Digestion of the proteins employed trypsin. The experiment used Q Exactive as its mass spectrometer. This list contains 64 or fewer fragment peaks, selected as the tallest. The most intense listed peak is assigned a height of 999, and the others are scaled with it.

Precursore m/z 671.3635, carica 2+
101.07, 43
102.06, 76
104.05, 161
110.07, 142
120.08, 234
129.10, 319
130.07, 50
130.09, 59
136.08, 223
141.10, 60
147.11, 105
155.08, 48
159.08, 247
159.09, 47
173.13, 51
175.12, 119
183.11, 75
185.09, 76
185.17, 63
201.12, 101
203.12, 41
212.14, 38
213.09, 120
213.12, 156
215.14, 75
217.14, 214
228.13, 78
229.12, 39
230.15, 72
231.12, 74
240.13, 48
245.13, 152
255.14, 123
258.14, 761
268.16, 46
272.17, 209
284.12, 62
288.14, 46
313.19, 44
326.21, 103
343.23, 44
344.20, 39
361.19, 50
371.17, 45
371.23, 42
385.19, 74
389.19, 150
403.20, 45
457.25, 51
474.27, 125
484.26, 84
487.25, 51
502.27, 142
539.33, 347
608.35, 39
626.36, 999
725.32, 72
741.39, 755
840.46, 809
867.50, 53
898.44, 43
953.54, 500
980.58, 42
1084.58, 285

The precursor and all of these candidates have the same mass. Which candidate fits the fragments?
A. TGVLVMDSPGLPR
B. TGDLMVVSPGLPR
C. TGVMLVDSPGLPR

TGVMLVDSPGLPR, candidate C. b and y ion matches: 9 for A, 5 for B and 12 for C.

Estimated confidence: 0.99
Marked peaks:
imm(M) 104.05
int. PG 155.08
b2 159.08
y1 175.12
int. SP 185.09
int. VM-28 203.12
int. ML-28 217.14
a3 230.15
int. VM 231.12
b3-18 240.13
int. ML 245.13
y2-17 255.14
b3 258.14
int. PGL 268.16
y2 272.17
int. GVM 288.14
int. VML 344.20
a4 361.19
b4-18 371.17
b4 389.19
a5 474.27
b5-18 484.26
b5 502.27
y5 539.33
y6-18 608.35
y6 626.36
y7 741.39
y8 840.46
y9 953.54
y10 1084.58